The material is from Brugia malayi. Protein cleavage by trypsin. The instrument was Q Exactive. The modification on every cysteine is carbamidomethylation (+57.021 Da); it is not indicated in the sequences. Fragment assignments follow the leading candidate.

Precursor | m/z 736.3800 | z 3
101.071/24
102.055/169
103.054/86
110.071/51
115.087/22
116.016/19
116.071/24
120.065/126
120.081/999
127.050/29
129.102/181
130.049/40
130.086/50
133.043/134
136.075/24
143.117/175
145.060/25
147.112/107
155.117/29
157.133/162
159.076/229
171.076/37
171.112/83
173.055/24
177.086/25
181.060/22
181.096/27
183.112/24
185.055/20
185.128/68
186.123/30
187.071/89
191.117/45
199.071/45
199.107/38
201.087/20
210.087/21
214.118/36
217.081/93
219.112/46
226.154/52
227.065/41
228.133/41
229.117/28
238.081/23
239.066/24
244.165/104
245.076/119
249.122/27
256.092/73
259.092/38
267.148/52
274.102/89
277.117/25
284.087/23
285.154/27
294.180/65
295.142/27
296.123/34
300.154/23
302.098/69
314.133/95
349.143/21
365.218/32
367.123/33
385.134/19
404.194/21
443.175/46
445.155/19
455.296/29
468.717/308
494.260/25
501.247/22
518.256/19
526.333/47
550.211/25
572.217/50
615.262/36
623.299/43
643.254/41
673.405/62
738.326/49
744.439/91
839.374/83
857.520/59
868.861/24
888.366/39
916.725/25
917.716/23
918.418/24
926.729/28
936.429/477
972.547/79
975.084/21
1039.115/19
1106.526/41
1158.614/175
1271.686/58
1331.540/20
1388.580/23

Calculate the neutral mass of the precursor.
2206.118 Da, i.e. (m/z − 1.00728) × 3.

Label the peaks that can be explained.
102.055  immonium E
120.081  immonium F
129.102  y1-H2O
130.086  y1-NH3
143.117  int. VA-CO
147.112  y1
157.133  int. AL-CO
159.076  int. EG-CO
171.112  int. VA
181.096  int. PT-H2O
183.112  y3++
185.128  int. AL
186.123  int. NV-CO
187.071  int. EG
191.117  int. AF-CO
199.071  int. TD-H2O
199.107  int. PT
201.087  int. EA
214.118  int. NV
217.081  int. TD
219.112  int. AF
227.065  int. DE-H2O
228.133  int. LN
229.117  int. LD
245.076  int. DE
259.092  int. EE
284.087  int. DEG-H2O
285.154  int. NVA
294.180  y2
296.123  int. PTD-H2O
300.154  int. ALD
302.098  int. DEG
314.133  int. PTD
365.218  y3
443.175  int. PTDE
445.155  int. DEEA
455.296  b4
468.717  y8++
494.260  y4
526.333  b5
572.217  int. PTDEE
623.299  y5
643.254  int. PTDEEA
673.405  b6
738.326  y6
744.439  b7
839.374  y7
857.520  b8
918.418  y8-H2O
936.429  y8
972.547  b9
1106.526  y10
1158.614  b11
1271.686  b12

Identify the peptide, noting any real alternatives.
KLNVAFALDEGLPTDEEAFK
Assignment confidence: very strong, 99%

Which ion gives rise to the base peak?
m/z 120.081 = immonium F; the immonium ion of phenylalanine.